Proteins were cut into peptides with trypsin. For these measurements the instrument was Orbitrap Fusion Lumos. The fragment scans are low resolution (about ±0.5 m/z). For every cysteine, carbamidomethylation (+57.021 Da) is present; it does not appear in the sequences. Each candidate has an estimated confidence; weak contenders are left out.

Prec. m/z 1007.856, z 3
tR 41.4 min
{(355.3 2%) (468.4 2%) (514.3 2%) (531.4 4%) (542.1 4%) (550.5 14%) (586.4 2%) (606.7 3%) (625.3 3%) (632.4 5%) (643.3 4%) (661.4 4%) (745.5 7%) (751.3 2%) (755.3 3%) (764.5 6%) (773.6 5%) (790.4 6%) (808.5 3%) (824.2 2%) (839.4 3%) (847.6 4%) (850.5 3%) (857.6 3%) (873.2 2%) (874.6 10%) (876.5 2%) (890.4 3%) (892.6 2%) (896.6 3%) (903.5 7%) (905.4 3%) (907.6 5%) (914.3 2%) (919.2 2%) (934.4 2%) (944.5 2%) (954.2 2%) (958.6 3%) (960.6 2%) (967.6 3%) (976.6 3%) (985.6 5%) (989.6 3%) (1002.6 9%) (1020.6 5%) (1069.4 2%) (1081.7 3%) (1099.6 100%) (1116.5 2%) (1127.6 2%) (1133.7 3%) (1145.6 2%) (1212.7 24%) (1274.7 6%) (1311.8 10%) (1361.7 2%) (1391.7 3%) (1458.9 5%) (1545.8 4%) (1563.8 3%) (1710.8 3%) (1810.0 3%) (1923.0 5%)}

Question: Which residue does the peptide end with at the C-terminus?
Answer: The residue is arginine (R).

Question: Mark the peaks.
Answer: 531.4 y(5); 550.5 y(10)(2+); 632.4 y(6); 643.3 b(6)-H2O; 661.4 b(6); 745.5 y(7); 790.4 b(7); 857.6 y(8)-NH3; 874.6 y(8); 903.5 b(8); 905.4 b(17)(2+); 958.6 y(18)-H2O(2+); 960.6 b(9); 967.6 y(18)(2+); 985.6 y(9)-NH3; 1002.6 y(9); 1081.7 y(10)-H2O; 1099.6 y(10); 1127.6 b(11)-H2O; 1145.6 b(11); 1212.7 y(11); 1274.7 b(12); 1311.8 y(12); 1361.7 b(13); 1458.9 y(13); 1545.8 b(15)-H2O; 1563.8 b(15); 1710.8 b(16); 1810.0 b(17); 1923.0 b(18)

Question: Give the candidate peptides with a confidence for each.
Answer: GMETLEEIGKGESTTFVLPQELTSLVGR, 99%

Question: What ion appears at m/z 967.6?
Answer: The ion observed at m/z 967.6 is y(18)(2+). It represents the last 18 residues (GESTTFVLPQELTSLVGR), charge 2+.

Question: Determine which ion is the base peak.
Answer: Assignment for m/z 1099.6: y(10), i.e. the last 10 residues (PQELTSLVGR), charge 1+.

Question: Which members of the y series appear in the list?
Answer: y5, y6, y7, y8, y9, y10, y11, y12, y13 and y18.